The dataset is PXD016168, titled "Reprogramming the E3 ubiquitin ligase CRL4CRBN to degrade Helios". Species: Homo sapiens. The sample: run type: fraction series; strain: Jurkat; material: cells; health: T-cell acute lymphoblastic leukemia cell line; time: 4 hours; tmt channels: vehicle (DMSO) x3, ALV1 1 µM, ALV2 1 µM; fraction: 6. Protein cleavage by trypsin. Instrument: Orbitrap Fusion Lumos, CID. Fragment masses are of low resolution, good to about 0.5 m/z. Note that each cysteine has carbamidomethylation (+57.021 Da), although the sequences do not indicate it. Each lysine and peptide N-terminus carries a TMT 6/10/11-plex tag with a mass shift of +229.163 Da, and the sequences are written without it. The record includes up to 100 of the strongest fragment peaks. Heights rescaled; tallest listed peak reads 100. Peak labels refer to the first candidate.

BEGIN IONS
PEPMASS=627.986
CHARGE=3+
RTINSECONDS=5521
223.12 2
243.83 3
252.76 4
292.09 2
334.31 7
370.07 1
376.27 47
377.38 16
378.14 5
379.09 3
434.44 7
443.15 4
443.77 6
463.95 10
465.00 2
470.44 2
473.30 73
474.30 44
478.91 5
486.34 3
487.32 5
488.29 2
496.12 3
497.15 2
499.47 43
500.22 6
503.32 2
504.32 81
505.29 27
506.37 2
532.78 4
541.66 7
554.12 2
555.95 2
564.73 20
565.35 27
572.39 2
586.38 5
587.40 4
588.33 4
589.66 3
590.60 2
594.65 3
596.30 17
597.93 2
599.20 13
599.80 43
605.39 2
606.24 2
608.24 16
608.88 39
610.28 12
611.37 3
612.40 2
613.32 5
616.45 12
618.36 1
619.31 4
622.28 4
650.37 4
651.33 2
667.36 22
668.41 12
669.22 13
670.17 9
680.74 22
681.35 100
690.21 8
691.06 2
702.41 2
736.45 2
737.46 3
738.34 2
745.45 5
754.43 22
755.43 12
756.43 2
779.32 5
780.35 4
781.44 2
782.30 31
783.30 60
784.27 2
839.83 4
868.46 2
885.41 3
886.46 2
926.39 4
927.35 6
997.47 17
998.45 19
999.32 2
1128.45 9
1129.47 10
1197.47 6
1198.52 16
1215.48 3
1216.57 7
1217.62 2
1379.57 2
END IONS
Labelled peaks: [(252.76, "y(2) 2+"), (334.31, "y(3) 2+"), (376.27, "y(1)"), (377.38, "y(1) M+1"), (443.15, "y(5) 2+"), (463.95, "b(5) 2+"), (478.91, "y(6) 2+"), (486.34, "y(2)-H2O"), (487.32, "y(2)-NH3"), (488.29, "y(2)-NH3 M+1"), (499.47, "b(6) 2+"), (504.32, "y(2)"), (505.29, "y(2) M+1"), (564.73, "b(7) 2+"), (599.20, "b(8)-H2O 2+"), (667.36, "y(3)"), (668.41, "y(3) M+1"), (681.35, "y(9) 2+"), (690.21, "b(9) 2+"), (736.45, "y(4)-H2O"), (737.46, "y(4)-NH3"), (738.34, "y(4)-NH3 M+1"), (754.43, "y(4)"), (755.43, "y(4) M+1"), (779.32, "b(4)"), (885.41, "y(5)"), (886.46, "y(5) M+1"), (926.39, "b(5)"), (997.47, "b(6)"), (1128.45, "b(7)"), (1198.52, "b(8)-NH3"), (1215.48, "b(8)")]
Peptide candidates:
#1 QYEEFAMSYQK (confidence 99%)
Bonds covered: 8 of 10
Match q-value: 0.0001